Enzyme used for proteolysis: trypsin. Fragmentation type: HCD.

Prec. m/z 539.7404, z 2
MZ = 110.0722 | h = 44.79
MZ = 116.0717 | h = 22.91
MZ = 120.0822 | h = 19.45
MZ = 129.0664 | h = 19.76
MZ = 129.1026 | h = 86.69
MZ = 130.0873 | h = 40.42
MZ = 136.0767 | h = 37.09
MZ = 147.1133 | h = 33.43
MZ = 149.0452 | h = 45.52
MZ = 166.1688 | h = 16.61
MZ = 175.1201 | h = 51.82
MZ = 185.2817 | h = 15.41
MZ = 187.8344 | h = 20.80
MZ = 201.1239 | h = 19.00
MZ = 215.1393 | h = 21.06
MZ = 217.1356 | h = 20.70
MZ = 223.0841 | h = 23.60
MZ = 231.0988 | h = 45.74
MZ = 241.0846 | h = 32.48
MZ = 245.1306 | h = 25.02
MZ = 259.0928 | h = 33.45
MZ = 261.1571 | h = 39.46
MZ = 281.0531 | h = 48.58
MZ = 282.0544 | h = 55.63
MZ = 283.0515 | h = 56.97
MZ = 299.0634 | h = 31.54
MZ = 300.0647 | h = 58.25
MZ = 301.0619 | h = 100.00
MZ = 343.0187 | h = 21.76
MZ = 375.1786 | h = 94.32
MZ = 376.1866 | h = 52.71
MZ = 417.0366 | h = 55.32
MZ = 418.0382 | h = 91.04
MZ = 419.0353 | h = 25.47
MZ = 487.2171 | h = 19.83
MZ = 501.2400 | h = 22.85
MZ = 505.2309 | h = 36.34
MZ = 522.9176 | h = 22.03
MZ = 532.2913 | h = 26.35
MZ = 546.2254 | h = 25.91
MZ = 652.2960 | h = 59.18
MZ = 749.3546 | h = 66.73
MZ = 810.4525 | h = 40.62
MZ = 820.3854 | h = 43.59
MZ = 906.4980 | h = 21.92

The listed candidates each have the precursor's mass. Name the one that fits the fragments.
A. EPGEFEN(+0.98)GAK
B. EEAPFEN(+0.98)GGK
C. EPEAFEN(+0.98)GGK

B: EEAPFEN(+0.98)GGK. Series b and y, matched ions: 1 for A, 9 for B and 5 for C.

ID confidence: high, 99%
Explained peaks: 120.0822 (imm F); 129.1026 (y1-H2O); 130.0873 (y1-NH3); 147.1133 (y1); 231.0988 (a2); 241.0846 (b2-H2O); 259.0928 (b2); 261.1571 (y3); 375.1786 (y7 2+); 376.1866 (y4); 487.2171 (y5-H2O); 505.2309 (y5); 546.2254 (internal-PFEN(+0.98)G); 652.2960 (y6); 749.3546 (y7); 820.3854 (y8)